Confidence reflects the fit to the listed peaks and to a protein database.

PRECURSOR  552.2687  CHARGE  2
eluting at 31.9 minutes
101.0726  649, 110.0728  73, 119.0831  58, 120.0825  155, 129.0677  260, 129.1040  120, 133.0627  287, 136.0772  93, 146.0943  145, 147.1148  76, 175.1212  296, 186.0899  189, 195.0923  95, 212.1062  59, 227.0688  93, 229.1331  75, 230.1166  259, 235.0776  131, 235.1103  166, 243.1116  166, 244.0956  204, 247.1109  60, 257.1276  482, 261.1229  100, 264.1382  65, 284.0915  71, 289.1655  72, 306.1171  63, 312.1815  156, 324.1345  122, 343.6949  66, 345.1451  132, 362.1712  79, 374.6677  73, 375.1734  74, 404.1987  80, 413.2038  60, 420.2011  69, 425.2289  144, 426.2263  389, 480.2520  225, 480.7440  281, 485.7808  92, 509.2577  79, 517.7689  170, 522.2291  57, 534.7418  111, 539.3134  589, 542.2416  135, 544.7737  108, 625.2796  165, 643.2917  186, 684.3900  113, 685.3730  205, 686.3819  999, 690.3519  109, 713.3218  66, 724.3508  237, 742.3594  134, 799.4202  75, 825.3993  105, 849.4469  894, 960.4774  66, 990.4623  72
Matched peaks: y1 +N = 133.0627; y2 +Q = 261.1229; y3 +T = 362.1712; b2 +GH = 195.0923; b3 +E = 324.1345; b5 +FA = 542.2416; b6 +T = 643.2917; b7 +V = 742.3594; y2-H2O = 243.1116; y2-NH3 = 244.0956; y3-NH3 = 345.1451; b6-H2O = 625.2796; b7-H2O = 724.3508; b8-H2O = 825.3993; b8-H2O++ = 413.2038; Imm-Q = 101.0726; Imm-H = 110.0728; Imm-F = 120.0825
Candidate: GHEFATVTQN (0.99)
Mods: none | Theoretical neutral mass: 1102.5043 Da | Explained intensity: 27% | Bonds covered: 7 of 9 | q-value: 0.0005 | From protein: Phosphoketolase family protein (KII88_08430, A0AB35G1H8) | Residues: 403-412 | Cleavage: one end was not made by the enzyme | Stretches of unproven order: G1-H2, F4-A5

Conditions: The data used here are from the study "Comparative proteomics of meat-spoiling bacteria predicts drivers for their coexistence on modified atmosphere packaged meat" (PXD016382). Recorded for this sample: material: bacterial cells; medium: meat simulation medium; time: exponential growth phase. For digestion, trypsin was used. MS instrument: Q Exactive HF-X | fragmentation: HCD.